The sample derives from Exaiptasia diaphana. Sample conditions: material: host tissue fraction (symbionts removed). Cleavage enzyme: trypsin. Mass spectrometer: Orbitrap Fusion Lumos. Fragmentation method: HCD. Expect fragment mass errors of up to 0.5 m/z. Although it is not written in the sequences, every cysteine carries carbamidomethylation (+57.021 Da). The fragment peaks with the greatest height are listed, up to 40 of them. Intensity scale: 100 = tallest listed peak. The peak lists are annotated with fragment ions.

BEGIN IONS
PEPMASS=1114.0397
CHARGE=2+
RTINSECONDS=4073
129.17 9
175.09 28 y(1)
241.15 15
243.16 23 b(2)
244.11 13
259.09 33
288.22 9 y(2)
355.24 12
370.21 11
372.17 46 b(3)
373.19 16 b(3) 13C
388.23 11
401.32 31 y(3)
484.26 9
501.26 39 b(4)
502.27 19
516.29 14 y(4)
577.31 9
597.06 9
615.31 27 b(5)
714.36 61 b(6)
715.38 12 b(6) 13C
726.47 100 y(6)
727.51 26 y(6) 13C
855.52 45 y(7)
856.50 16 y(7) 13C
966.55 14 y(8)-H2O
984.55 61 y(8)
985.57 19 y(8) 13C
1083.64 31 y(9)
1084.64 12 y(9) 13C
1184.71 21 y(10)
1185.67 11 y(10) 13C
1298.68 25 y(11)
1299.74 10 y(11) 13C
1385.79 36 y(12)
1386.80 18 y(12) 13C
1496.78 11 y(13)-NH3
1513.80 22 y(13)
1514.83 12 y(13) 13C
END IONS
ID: [Acetyl]-AEEENVQSNTVEEPLDLIR [near certain]
Mods: acetylation on the N-terminus | Chemical formula: C93H151N25O38 | Cleavages seen: 16 of 18 | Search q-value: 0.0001 | Neutral mass: 2226.065 Da | Residues the ladder does not order: A1-E2, P14-L15